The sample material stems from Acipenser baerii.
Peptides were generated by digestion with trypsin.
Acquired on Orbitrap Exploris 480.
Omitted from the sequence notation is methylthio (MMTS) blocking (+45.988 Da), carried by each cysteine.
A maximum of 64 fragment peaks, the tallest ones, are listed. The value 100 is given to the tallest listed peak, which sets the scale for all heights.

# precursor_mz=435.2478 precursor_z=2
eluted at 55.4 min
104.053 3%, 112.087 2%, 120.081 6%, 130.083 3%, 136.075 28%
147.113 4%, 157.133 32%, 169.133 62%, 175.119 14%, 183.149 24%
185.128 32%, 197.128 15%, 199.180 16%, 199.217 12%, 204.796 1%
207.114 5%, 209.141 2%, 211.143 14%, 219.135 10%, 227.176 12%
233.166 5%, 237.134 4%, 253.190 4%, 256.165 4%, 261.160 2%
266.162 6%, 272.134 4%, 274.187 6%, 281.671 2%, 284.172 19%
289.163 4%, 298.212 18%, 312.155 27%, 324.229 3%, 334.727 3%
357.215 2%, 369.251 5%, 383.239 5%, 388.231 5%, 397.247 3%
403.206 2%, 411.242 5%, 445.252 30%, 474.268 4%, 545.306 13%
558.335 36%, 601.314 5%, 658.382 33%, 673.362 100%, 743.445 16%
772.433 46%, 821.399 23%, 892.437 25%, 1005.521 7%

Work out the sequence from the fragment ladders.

For the precursor at m/z 435.2478 in charge state 2+, the neutral mass is 868.481 Da.

y ladder (C-terminus first), start = water + proton (19.018):
y1 175.119: +156.101 = R
y(n) 289.163: +114.044 = a mass that would fit N, or G + G
y(n) 388.231: +99.068 = V
y(n) 445.252: +57.021 = G
y(n) 558.335: +113.083 = L/I
y(n) 673.362: +115.027 = D
y(n) 772.433: +99.071 = V
Last y ion to whole peptide (MH+): 97.06 = P

b series, N-terminal residue first, counted from a proton (1.007):
b2 197.128: +196.121 = maybe P + V; order not shown
b3 312.155: +115.027 = D

The steps fix PVDLGV[114.044]R, where a mass stands for residues that they leave open. L stands for leucine or isoleucine, which have the same mass.

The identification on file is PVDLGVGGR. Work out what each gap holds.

GG weighs 114.043, for the gap of 114.044.
The whole peptide comes to 868.477 Da, against 868.481 measured.

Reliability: 99%
Marked peaks: 673.362 -> y7 | 169.133 -> a2 | 772.433 -> y8 | 558.335 -> y6 | 445.252 -> y5 | 312.155 -> b3 | 197.128 -> b2 | 175.119 -> y1 | 388.231 -> y4 | 289.163 -> y3 | 272.134 -> y3-NH3 | 112.087 -> imm R-NH3